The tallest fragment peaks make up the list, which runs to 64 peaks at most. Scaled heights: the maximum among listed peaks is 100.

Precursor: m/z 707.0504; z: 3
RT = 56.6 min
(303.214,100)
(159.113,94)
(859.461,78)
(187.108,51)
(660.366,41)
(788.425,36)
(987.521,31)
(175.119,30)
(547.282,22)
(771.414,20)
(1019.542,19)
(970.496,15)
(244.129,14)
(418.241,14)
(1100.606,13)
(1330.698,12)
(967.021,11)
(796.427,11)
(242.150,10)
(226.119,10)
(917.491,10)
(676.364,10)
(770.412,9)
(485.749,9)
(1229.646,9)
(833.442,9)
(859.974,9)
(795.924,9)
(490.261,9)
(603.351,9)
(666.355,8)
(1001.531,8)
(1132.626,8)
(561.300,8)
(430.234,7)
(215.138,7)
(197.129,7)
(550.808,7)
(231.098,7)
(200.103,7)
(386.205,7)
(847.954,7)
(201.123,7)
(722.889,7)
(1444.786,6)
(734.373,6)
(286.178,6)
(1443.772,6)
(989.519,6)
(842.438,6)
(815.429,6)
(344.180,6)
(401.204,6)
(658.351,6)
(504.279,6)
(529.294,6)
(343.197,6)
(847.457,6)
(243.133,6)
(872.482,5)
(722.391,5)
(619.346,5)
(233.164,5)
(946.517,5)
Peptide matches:
#1 SVVDKFLTELQAQLEDKR	99%
Molecular formula: C93H155N25O31
Theoretical neutral mass: 2118.1321 Da
Error: -1.3 ppm
Bond coverage: 16 of 17
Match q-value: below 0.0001
Residues whose order the peaks leave open: S1-V2
Identified fragments:
a2: 159.113
y1: 175.119
b2: 187.108
int(LT-18): 197.129
int(QA): 200.103
int(LT): 215.138
int(TE): 231.098
int(LQ): 242.150
int(EL): 243.133
int(DK): 244.129
b3: 286.178
y2: 303.214
int(VDK): 343.197
int(LTE): 344.180
y6-17^2+: 386.205
b4: 401.204
y3: 418.241
y7^2+: 430.234
y8-17^2+: 485.749
int(DKFL): 504.279
b5: 529.294
y4: 547.282
y9^2+: 550.808
b6-18: 658.351
y5: 660.366
b12^2+: 666.355
b6: 676.364
y12^2+: 722.391
y12^2+ M+1: 722.889
y6-18: 770.412
y6: 788.425
y13^2+: 795.924
y13^2+ M+1: 796.427
y7-17: 842.438
y7: 859.461
y14^2+: 859.974
b8-18: 872.482
y15^2+: 917.491
y16^2+: 967.021
y8-17: 970.496
y8: 987.521
b9-18: 1001.531
b9: 1019.542
y9: 1100.606
b10: 1132.626
y10: 1229.646
y11: 1330.698
y12: 1443.772
y12 M+1: 1444.786

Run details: Protein cleavage by trypsin. Instrument used: Q Exactive.